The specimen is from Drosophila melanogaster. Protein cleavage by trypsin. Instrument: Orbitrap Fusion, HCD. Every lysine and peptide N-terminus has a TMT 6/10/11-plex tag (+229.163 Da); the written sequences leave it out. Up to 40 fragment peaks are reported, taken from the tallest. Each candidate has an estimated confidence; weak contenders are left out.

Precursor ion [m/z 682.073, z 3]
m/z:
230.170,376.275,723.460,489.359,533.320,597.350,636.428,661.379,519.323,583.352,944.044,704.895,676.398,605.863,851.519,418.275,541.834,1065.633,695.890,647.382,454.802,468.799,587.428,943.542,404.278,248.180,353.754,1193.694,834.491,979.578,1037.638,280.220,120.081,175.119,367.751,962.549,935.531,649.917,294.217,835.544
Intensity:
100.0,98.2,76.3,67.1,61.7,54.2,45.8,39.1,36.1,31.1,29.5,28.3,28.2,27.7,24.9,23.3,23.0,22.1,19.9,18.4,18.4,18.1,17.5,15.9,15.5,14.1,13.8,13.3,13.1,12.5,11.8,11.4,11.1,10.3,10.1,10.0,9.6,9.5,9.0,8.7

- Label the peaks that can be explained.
  376.275  y1+
489.359  y2+
636.428  y3+
723.460  y4+
851.519  y5+
979.578  y6+
587.428  b1+
294.217  b1++
367.751  b2++
835.544  b3+
418.275  b3++
468.799  b4++
1065.633  b5+
533.320  b5++
1193.694  b6+
597.350  b6++
661.379  b7++
704.895  b8++
834.491  y5-NH3+
962.549  y6-NH3+
695.890  b8-H2O++
1037.638  a5+
676.398  precursor-NH3+++
120.081  Imm-F
230.170  intact tag

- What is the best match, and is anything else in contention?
  KFTTEQQSFLK
Chance of being right: 99%

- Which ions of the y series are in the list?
  y1, y2, y3, y4, y5 and y6.